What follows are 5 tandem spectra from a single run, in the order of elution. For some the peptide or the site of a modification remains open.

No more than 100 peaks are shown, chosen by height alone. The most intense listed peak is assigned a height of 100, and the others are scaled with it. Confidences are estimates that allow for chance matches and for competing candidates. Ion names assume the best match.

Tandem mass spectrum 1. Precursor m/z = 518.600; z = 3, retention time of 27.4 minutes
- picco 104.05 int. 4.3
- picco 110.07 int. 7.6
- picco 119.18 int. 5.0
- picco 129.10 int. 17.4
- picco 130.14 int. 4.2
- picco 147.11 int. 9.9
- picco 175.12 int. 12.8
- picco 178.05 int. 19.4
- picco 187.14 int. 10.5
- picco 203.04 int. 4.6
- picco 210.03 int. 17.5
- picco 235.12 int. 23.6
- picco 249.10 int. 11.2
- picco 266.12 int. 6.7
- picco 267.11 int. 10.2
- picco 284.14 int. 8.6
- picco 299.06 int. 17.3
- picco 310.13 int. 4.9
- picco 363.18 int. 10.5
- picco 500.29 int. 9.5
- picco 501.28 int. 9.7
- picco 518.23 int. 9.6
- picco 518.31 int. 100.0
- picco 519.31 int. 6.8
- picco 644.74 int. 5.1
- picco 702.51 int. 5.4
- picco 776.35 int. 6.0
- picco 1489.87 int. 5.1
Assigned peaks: -
Best candidate: unidentified

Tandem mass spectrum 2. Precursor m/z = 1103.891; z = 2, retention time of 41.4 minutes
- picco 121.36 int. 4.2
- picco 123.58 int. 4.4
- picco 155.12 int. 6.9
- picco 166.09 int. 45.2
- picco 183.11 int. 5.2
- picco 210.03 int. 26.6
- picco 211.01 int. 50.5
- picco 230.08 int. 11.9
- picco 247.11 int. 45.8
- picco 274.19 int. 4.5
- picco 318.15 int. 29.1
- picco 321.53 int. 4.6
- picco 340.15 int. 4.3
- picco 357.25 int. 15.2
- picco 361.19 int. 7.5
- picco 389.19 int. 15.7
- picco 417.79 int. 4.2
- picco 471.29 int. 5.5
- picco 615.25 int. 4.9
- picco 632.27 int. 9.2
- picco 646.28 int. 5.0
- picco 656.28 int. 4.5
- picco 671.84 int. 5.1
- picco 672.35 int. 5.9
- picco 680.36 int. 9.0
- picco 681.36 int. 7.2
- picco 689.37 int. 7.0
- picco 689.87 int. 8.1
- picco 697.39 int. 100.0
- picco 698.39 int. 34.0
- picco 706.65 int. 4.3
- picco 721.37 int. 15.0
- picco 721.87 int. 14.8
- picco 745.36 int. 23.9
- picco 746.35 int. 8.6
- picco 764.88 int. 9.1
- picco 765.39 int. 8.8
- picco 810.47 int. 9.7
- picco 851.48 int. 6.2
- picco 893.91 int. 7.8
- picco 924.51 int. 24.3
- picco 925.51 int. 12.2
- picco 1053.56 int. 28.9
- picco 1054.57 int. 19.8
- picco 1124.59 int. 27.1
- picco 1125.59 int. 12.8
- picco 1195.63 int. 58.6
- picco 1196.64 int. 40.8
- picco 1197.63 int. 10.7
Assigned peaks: -
Best candidate: no peptide assigned

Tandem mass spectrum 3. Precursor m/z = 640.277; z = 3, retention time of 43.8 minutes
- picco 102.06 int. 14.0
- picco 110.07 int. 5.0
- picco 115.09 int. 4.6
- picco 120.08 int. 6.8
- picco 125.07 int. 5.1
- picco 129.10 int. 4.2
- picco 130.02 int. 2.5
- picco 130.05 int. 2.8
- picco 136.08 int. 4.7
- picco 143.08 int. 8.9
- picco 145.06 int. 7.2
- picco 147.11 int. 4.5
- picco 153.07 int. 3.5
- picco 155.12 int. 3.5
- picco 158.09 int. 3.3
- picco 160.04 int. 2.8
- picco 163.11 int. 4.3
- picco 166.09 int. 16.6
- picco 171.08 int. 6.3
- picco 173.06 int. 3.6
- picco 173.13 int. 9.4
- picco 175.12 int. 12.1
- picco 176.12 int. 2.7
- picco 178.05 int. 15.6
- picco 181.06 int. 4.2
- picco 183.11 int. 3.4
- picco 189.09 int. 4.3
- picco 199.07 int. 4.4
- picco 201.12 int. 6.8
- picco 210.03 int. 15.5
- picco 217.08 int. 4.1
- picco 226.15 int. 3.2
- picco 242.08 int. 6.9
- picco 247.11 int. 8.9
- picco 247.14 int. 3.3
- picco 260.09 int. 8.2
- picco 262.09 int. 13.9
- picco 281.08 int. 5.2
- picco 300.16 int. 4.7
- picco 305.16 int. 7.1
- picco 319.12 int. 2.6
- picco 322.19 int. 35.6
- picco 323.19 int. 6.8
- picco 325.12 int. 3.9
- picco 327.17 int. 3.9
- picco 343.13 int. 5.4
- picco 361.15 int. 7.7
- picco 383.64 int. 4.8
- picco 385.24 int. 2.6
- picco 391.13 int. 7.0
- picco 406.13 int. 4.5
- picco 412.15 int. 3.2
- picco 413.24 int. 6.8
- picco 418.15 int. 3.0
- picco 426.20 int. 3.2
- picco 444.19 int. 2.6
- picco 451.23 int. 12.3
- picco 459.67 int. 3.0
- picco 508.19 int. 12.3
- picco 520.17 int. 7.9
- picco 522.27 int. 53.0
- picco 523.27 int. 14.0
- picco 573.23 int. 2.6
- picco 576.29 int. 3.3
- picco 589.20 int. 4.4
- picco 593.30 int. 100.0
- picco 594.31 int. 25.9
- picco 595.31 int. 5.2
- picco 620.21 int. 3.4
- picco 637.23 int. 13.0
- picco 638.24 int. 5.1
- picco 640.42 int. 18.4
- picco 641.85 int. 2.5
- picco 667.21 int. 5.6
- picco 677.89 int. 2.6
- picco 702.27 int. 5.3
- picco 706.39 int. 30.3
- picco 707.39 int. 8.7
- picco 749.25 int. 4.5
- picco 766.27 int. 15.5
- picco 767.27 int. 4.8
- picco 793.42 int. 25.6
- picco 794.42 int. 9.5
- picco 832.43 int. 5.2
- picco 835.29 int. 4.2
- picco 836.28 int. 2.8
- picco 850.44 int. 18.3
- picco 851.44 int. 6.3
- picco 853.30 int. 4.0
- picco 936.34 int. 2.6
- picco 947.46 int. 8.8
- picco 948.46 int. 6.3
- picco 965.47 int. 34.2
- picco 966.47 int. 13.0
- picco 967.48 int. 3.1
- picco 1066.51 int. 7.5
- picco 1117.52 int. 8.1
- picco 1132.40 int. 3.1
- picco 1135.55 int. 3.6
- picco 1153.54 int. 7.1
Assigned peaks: 147.11 y(1)+; 1066.51 y(10)+; 1153.54 y(11)+; 247.11 b(2)+; 361.15 b(3)+; 508.19 b(4)+; 637.23 b(5)+; 766.27 b(6)+; 853.30 b(7)+; 129.10 y(1)-H2O+; 183.11 b(2)-CH4SO+; 444.19 b(4)-CH4SO+; 573.23 b(5)-CH4SO+; 702.27 b(6)-CH4SO+; 835.29 b(7)-H2O+; 836.28 b(7)-NH3+; 102.06 imm E; 120.08 imm F; 767.27 b(6)+ M+1
Best candidate: VM(ox)NM(ox)EESNNGSLSAEFK (confidence 90%)
Modified residues: oxidation on M2 and oxidation on M4 | Explained intensity: 15% | Bonds covered: 7 of 16

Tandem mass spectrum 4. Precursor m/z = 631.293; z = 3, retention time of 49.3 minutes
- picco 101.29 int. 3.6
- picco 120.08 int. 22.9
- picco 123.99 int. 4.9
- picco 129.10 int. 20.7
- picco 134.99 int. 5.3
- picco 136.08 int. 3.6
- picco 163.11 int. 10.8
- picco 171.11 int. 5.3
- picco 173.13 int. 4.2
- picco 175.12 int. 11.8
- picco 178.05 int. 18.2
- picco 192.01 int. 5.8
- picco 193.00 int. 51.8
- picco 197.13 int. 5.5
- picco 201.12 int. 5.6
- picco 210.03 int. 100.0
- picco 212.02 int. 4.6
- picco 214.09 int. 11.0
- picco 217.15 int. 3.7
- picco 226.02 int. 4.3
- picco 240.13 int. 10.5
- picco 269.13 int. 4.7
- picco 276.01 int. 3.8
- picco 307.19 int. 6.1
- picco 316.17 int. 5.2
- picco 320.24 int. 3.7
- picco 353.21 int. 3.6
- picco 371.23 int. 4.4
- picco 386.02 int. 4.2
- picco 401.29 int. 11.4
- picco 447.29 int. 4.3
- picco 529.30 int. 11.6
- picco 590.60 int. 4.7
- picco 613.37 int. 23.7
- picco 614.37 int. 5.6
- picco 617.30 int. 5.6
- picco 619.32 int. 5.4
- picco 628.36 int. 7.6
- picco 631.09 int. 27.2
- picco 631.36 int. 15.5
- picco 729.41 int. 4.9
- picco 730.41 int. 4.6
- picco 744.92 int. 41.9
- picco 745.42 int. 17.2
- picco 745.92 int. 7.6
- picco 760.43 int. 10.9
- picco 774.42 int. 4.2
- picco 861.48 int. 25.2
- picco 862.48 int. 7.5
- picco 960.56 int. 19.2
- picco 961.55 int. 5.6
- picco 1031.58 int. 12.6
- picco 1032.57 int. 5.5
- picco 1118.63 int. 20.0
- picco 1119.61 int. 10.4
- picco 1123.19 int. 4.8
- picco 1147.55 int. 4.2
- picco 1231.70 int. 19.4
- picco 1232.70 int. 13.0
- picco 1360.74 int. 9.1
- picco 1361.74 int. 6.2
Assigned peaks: -
Best candidate: no reliable match

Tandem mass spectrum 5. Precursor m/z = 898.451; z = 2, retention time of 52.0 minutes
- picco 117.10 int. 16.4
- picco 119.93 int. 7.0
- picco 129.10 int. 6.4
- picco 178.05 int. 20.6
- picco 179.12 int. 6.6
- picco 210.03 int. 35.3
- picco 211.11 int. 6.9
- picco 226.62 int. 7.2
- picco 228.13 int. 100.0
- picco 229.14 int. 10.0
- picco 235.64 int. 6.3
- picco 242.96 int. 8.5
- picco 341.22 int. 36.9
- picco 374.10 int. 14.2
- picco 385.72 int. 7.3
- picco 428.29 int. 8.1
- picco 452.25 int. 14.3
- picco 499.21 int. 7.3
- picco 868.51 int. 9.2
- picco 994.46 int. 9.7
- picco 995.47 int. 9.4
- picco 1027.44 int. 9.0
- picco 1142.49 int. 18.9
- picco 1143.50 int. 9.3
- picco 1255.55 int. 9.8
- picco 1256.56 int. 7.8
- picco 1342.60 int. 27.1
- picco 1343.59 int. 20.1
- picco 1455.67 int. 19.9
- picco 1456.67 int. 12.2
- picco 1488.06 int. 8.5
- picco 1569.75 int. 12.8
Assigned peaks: 452.25 y(4)+; 1027.44 y(9)+; 1142.49 y(10)+; 1255.55 y(11)+; 1342.60 y(12)+; 1455.67 y(13)+; 228.13 b(2)+; 341.22 b(3)+; 129.10 y(1)-H2O+; 211.11 b(2)-NH3+; 229.14 b(2)+ M+1; 1256.56 y(11)+ M+1; 1456.67 y(13)+ M+1
Best candidate: VQIISLDEETSEFSAK (confidence 85%); another sequence or form (confidence 15%)
Modified residues: none | Explained intensity: 55% | Bonds covered: 7 of 15

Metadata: Proteins were digested with trypsin. Fragmentation: HCD; instrument: Q Exactive.